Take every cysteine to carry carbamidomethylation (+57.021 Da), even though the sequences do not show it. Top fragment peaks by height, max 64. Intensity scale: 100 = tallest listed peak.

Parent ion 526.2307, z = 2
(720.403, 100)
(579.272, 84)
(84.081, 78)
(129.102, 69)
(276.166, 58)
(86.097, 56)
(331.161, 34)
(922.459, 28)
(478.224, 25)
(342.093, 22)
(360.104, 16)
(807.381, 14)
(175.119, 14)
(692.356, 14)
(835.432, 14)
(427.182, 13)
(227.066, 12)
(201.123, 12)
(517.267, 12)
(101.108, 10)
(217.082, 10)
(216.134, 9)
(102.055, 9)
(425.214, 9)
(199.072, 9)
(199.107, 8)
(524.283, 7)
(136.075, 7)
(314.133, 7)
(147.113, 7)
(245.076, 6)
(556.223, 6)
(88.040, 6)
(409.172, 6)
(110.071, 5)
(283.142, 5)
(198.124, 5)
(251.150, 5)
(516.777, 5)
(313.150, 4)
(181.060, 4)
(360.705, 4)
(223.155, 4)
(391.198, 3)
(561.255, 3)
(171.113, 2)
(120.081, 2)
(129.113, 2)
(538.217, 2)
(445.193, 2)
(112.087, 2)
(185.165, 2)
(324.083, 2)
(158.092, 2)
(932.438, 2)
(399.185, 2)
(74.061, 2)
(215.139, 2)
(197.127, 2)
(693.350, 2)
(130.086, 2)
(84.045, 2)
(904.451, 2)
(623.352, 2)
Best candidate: EDDITSDTR, probability 99%
Mods: none; Formula: C40H66N12O21; Monoisotopic mass: 1050.4465 Da; Error: +0.3 ppm; Intensity explained: 42%; Residues the ladder does not order: E1-D2, S6-D7
Marked peaks: y1 = 175.119; y2 = 276.166; y4 = 478.224; y5 = 579.272; y6 = 692.356; y7 = 807.381; b2 = 245.076; b3 = 360.104; y1-17 = 158.092; b2-18 = 227.066; b3-18 = 342.093; b5-18 = 556.223; a1 = 102.055; a2 = 217.082; internal IT-18 = 197.127; internal IT = 215.139; internal DDIT = 445.193; imm T = 74.061; imm E-18 = 84.045; imm L/I = 86.097; imm D = 88.040; imm R-17 = 112.087; imm R = 129.113
Likely co-fragmented peptide: KSDPVVSYR [z=2] - b2 = 216.134; b3 = 331.161; y3 = 425.214; y4 = 524.283; y5 = 623.352; y6 = 720.403; y7 = 835.432; y8 = 922.459

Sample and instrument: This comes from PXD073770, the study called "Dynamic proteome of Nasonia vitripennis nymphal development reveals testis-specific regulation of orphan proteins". The specimen is from Nasonia vitripennis. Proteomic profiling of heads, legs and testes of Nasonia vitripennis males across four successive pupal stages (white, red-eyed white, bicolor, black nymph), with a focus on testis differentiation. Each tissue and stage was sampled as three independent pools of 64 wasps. Proteins were cut into peptides with trypsin. The instrument used was Q Exactive HF.